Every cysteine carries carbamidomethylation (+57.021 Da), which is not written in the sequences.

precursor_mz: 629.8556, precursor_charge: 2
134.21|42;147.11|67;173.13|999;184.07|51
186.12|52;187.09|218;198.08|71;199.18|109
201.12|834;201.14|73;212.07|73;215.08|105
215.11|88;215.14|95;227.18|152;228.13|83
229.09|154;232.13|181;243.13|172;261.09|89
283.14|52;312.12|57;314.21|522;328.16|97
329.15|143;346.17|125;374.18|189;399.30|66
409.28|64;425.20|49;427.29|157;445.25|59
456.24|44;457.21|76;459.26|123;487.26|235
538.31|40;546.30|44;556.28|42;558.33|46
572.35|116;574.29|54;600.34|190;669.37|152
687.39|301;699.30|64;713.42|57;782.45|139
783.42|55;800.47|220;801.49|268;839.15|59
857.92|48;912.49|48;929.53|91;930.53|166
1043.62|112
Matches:
1) TVLIMELINNV (0.99)
Elemental formula: C56H99N13O17S
Calculated mass: 1257.7003 Da
Precursor error: -2.9 ppm
Matched intensity: 70%
Precursor neutral mass: 1257.697 Da
Specificity: one end was not made by the enzyme
Stretches of unproven order: T1-V2, N10-V11
What each peak is:
m/z 173.13: a2
m/z 201.12: b2
m/z 314.21: b3
m/z 687.39: b6
m/z 487.26: int LIME
m/z 800.47: b7
m/z 374.18: int IME
m/z 232.13: y2
m/z 243.13: int EL
m/z 427.29: b4
m/z 229.09: int NN
m/z 227.18: int LI
m/z 669.37: b6-18
m/z 329.15: y3-17
m/z 782.45: b7-18
m/z 346.17: y3
m/z 459.26: y4
m/z 572.35: y5
m/z 199.18: int LI-28
m/z 328.16: y3-18
m/z 215.14: int EL-28
m/z 261.09: int ME
m/z 215.11: y2-17
m/z 228.13: int IN
m/z 399.30: a4
m/z 409.28: b4-18
m/z 558.33: b5

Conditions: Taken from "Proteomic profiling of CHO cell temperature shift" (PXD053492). Organism of origin: Cricetulus griseus. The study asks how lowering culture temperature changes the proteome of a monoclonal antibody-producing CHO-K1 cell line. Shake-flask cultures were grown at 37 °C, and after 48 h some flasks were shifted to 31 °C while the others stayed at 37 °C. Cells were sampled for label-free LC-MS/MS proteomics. The sample: strain: CHO-K1 (monoclonal antibody producing); material: cells; medium: SFM-II; treatment: 37 °C (no shift). Enzymatic digestion was performed using trypsin. Data were collected with HCD fragmentation on Orbitrap Eclipse.